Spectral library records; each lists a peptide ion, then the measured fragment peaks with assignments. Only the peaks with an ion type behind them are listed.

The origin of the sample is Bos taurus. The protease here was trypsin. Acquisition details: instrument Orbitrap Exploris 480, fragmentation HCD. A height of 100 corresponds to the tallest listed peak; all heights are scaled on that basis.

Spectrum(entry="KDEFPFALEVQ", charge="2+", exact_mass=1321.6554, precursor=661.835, peaks=[(120.081,100,"F immonium"),(130.050,33,"y1-NH3"),(147.076,69,"y1"),(226.119,10,"b2-H2O"),(227.102,30,"b2-NH3"),(244.129,10,"b2"),(246.145,19,"y2"),(316.166,11,"PFA internal"),(835.398,21,"b7"),(948.479,12,"b8"),(1077.531,17,"b9")])
Match probability: 0.99

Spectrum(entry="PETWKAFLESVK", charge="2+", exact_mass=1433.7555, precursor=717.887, peaks=[(120.081,27,"F immonium"),(129.102,89,"y1-H2O"),(130.086,39,"y1-NH3"),(147.113,76,"y1"),(159.091,21,"W immonium"),(199.108,79,"a2"),(227.103,100,"b2"),(246.181,23,"y2"),(260.139,22,"TW-CO internal"),(288.134,16,"TW internal"),(310.140,20,"b3-H2O"),(315.182,11,"WK internal"),(328.150,77,"b3"),(333.214,33,"y3"),(462.255,19,"y4"),(486.234,16,"a4"),(496.218,9,"b4-H2O"),(514.230,14,"b4"),(575.340,20,"y5"),(604.837,18,"y10++"),(642.326,11,"b5"),(669.360,11,"y11++"),(695.351,10,"b6-H2O"),(708.880,14,"precursor-H2O++"),(713.361,12,"b6"),(722.408,35,"y6"),(775.431,17,"y7-H2O"),(793.446,87,"y7"),(860.430,9,"b7"),(921.540,71,"y8"),(973.515,11,"b8"),(1107.618,32,"y9"),(1189.594,8,"b10"),(1190.590,9,"b10 isotope"),(1208.668,40,"y10"),(1337.710,11,"y11"),(1338.714,11,"y11 isotope")])
Match probability: 0.99

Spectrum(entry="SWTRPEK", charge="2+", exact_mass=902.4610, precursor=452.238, peaks=[(112.087,4,"R-NH3 immonium"),(129.102,87,"y1-H2O"),(130.086,15,"y1-NH3"),(147.113,16,"y1"),(159.092,11,"W immonium"),(246.123,54,"a2"),(274.118,15,"b2"),(276.155,3,"y2"),(373.208,8,"y3"),(400.208,7,"y6-NH3++"),(408.721,10,"y6++"),(484.250,4,"TRPE internal"),(529.310,8,"y4"),(531.267,4,"b4"),(612.347,10,"y5-H2O"),(613.332,9,"y5-NH3"),(630.357,100,"y5"),(729.367,7,"a6"),(757.360,7,"b6"),(816.436,7,"y6")])
Match probability: 0.99